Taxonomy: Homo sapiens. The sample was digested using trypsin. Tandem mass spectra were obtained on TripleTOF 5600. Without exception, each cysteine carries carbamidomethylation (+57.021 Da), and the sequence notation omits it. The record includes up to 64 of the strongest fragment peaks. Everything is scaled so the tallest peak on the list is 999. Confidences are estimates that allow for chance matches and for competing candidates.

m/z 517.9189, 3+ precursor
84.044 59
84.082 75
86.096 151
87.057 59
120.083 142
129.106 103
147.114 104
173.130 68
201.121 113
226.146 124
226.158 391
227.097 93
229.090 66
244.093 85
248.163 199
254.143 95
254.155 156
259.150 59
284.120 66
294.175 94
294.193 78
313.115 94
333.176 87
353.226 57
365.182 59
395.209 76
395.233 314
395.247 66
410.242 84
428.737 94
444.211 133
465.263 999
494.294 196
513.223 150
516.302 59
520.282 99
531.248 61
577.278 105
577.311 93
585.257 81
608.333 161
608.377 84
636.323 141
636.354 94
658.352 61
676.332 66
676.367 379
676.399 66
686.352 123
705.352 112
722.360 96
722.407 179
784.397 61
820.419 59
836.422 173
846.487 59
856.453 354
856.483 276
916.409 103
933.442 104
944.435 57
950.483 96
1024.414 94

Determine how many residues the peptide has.
Length: 14 residues.

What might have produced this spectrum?
#1 LSDQSANNNNVFTK - 0.99

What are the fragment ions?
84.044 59 imm(Q-NH3)
84.082 75 imm(K-NH3)
86.096 151 imm(L/I)
87.057 59 imm(N)
120.083 142 imm(F)
129.106 103 unknown
147.114 104 y1
173.130 68 a2
201.121 113 b2
226.146 124 unknown
226.158 391 unknown
227.097 93 unknown
229.090 66 unknown
244.093 85 unknown
248.163 199 y2
254.143 95 unknown
254.155 156 unknown
259.150 59 unknown
284.120 66 unknown
294.175 94 unknown
294.193 78 unknown
313.115 94 unknown
333.176 87 unknown
353.226 57 unknown
365.182 59 unknown
395.209 76 unknown
395.233 314 y3
395.247 66 unknown
410.242 84 unknown
428.737 94 unknown
444.211 133 b4
465.263 999 unknown
494.294 196 y4
513.223 150 b5-H2O
516.302 59 unknown
520.282 99 unknown
531.248 61 b5
577.278 105 unknown
577.311 93 unknown
585.257 81 b6-NH3
608.333 161 y5
608.377 84 unknown
636.323 141 unknown
636.354 94 unknown
658.352 61 unknown
676.332 66 y12++
676.367 379 unknown
676.399 66 unknown
686.352 123 unknown
705.352 112 y6-NH3
722.360 96 unknown
722.407 179 unknown
784.397 61 unknown
820.419 59 unknown
836.422 173 y7
846.487 59 unknown
856.453 354 unknown
856.483 276 unknown
916.409 103 unknown
933.442 104 y8-NH3
944.435 57 unknown
950.483 96 y8
1024.414 94 unknown

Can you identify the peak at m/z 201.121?
Peak m/z 201.121 -> b2: the first 2 residues (LS), charge 1+.

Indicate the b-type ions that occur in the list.
b2, b4 and b5.

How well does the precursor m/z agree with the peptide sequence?
The calculated m/z equals 517.9181; accordingly, the error equals +1.5 ppm.

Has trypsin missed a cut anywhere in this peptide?
No, none.